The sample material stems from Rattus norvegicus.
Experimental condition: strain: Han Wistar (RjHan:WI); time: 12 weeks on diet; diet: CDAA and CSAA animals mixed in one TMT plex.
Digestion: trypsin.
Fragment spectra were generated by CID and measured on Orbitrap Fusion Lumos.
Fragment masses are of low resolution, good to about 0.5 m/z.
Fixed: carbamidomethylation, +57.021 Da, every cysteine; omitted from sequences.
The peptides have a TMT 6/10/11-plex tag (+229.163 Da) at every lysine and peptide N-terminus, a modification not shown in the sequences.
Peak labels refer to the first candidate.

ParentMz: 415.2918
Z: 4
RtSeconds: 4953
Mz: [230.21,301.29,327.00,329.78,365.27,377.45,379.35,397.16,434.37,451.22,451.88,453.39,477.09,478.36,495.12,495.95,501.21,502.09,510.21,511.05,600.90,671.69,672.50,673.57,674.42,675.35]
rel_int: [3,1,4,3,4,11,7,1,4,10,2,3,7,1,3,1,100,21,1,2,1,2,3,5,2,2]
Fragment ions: y5 2+ (501.21), y4 2+ (451.22), b3 2+ (379.35), b2 2+ (329.78)
Peptide matches:
1) AKVPAKK - high
Theoretical neutral mass: 1657.1426 Da | Mass error: -2.7 ppm | Matched intensity: 59% | Cleavages seen: 2 of 6 | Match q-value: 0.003